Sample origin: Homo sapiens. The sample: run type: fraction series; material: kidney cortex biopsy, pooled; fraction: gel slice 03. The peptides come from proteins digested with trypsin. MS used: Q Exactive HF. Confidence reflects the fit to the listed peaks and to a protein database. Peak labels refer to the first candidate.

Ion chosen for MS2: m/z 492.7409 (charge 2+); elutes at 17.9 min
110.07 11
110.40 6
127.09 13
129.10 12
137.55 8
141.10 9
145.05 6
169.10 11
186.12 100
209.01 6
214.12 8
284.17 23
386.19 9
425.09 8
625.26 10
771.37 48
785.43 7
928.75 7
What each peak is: 284.17 = y2; 771.37 = y6; 386.19 = y6++; 214.12 = b2; 129.10 = y1-H2O; 186.12 = a2; 110.07 = imm(H)
Match: NVTEQEHK [80%]
Precursor neutral mass: 983.467 Da